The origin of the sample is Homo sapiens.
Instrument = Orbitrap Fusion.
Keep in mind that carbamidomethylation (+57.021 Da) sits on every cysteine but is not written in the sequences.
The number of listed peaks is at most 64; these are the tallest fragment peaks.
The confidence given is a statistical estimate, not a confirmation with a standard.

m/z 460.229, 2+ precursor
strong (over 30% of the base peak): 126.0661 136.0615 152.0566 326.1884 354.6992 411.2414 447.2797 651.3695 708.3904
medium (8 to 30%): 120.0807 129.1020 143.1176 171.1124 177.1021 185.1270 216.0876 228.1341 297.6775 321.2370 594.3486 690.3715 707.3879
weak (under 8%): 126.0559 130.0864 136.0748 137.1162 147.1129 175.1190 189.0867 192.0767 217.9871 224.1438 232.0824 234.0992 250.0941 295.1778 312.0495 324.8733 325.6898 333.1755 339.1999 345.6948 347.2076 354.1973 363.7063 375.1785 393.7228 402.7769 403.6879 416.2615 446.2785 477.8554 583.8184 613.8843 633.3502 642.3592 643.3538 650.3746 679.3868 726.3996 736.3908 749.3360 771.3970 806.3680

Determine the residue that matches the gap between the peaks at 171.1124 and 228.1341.
Observed difference: 57.0217. Matching residue: glycine (G). Residue mass: 57.0215.

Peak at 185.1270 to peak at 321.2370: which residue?
Gap 136.1100: lysine (K) with a heavy SILAC label, residue mass 136.1092.

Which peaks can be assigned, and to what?
y7-H3PO4 at 708.3904, y7-H3PO4^2+ at 354.6992, y4-H3PO4 at 447.2797, y6-H3PO4 at 651.3695, y6-H3PO4^2+ at 326.1884, parent-H3PO4^2+ at 411.2414, y5-H3PO4^2+ at 297.6775, imm F at 120.0807, b2 at 171.1124, y1 at 185.1270, y5-H3PO4 at 594.3486, a2 at 143.1176, y2 at 321.2370, b3 at 228.1341, y7^2+ at 403.6879, y7 at 806.3680, y6^2+ at 375.1785, y4-H3PO4^2+ at 224.1438

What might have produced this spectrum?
{"LGGFGS[+79.9663]K[+8.0142]R[+10.0083]": "99%"}

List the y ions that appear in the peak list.
y1, y2, y6 and y7.

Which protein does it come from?
Chromodomain-helicase-DNA-binding protein 4 (CHD4, Q14839), residues 298 to 305.